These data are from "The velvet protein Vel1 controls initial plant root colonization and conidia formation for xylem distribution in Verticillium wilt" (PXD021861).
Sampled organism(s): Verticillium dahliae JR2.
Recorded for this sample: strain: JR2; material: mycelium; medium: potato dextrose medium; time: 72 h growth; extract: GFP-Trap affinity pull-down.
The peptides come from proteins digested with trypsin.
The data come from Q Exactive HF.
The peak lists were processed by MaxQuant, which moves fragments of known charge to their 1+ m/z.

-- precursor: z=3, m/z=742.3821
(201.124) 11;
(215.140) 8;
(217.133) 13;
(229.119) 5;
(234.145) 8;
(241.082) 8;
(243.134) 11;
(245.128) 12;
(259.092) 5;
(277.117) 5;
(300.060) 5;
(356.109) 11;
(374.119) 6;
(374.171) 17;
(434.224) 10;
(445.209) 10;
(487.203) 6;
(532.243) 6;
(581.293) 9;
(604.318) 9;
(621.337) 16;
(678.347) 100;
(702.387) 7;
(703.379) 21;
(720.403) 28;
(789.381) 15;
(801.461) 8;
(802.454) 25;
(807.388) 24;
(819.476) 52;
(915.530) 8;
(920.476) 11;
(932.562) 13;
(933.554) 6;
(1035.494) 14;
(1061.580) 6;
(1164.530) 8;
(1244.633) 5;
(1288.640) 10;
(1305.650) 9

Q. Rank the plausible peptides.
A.
* QLLHEVVIEEDLEPFEASK - confident

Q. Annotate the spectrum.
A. 201.124: int. EV-CO, 215.140: int. IE-CO, 217.133: int. PF-CO, 229.119: int. EV, 234.145: y2, 241.082: int. EE-H2O, 243.134: int. IE, 245.128: int. PF, 259.092: int. EE, 277.117: int. FE, 356.109: int. EED-H2O, 374.119: int. EED, 374.171: int. EPF, 434.224: y4, 445.209: int. PFEA, 487.203: int. IEED, 532.243: int. PFEAS, 581.293: y5, 604.318: b5-NH3, 621.337: b5, 678.347: y6, 702.387: b6-H2O, 703.379: b6-NH3, 720.403: b6, 789.381: y7-H2O, 801.461: b7-H2O, 802.454: b7-NH3, 807.388: y7, 819.476: b7, 915.530: b8-NH3, 920.476: y8, 932.562: b8, 1035.494: y9, 1061.580: b9, 1164.530: y10, 1288.640: b11-NH3, 1305.650: b11

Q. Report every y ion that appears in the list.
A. y2, y4, y5, y6, y7, y8, y9 and y10.

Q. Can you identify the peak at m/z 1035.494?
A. Ion: y9. m/z: 1035.494. Corresponds to the last 9 residues (DLEPFEASK), charge 1+.